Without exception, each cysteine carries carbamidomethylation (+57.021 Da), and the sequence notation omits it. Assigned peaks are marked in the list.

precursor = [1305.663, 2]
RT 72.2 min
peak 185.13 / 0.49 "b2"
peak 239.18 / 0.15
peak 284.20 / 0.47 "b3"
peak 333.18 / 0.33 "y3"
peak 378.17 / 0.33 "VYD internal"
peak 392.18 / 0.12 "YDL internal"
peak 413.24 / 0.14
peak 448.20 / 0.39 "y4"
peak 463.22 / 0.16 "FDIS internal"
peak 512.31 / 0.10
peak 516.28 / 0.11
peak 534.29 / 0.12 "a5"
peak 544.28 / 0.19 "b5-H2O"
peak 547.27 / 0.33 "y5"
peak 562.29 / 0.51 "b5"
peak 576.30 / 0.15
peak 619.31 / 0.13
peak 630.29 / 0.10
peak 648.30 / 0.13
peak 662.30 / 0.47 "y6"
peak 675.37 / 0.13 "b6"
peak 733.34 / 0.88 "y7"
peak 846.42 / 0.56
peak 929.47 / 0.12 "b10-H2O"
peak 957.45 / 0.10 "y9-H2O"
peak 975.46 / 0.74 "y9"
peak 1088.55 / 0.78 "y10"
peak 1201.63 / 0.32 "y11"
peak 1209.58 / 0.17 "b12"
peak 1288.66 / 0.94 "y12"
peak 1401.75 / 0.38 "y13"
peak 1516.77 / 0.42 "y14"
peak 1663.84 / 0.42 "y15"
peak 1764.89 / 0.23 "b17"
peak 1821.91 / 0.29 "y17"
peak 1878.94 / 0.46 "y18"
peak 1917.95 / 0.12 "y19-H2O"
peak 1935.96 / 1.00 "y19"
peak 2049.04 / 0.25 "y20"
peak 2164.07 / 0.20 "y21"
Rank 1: IAVYDLGGGTFDISIIEIADVDGEK
Confidence in the match: firm, 99%
Modifications: none
Share of listed intensity explained: 88%
Backbone bonds with an ion: 20 of 24
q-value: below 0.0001
Source protein: Chaperone protein DnaK (dnaK, Q0K757)
Protein positions: 191-215

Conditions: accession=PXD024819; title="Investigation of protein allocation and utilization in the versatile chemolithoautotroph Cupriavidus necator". Organism of origin: Cupriavidus necator H16. Recorded for this sample: strain: H16 (DSM 428); genome: GCA_000009285.2; material: whole cells; setting: chemostat steady state; medium: minimal medium, ammonium limitation (fructose carbon source); dilution rate: 0.25 per hour. Digestion of the proteins employed trypsin. The fragmentation method was HCD, and the measurements were made on Q Exactive HF.